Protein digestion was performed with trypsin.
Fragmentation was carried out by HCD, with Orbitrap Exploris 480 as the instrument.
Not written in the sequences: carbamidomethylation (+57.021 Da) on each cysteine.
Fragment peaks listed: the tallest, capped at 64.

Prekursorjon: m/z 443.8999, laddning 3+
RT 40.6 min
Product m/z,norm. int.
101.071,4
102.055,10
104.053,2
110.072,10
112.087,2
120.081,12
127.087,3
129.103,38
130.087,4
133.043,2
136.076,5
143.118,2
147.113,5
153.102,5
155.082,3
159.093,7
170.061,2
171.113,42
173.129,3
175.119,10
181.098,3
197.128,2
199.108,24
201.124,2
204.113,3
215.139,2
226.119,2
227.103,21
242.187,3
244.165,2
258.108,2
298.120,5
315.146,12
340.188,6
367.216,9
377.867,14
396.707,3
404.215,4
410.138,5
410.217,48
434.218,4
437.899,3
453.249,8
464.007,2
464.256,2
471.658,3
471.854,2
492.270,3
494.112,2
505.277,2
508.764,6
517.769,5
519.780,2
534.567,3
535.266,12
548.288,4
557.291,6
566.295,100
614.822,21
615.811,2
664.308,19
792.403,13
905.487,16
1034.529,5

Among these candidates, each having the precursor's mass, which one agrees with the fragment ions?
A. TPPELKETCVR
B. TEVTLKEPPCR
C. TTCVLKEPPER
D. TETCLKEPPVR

A, TPPELKETCVR. Matched ions (b and y): 13 for A, 2 for B, 2 for C and 2 for D.

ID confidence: 0.99
Matched peaks: 175.119 is y1, 434.218 is y3, 535.266 is y4, 664.308 is y5, 792.403 is y6, 396.707 is y6^2+, 905.487 is y7, 453.249 is y7^2+, 1034.529 is y8, 517.769 is y8^2+, 566.295 is y9^2+, 377.867 is y9^3+, 614.822 is y10^2+, 410.217 is y10^3+, 199.108 is b2, 508.764 is y8-H2O^2+, 557.291 is y9-H2O^2+, 181.098 is b2-H2O, 171.113 is a2, 437.899 is precursor-H2O^3+, 227.103 is internal PE, 242.187 is internal LK, 340.188 is internal PEL, 102.055 is immonium E, 112.087 is immonium R-NH3, 133.043 is immonium C(cam)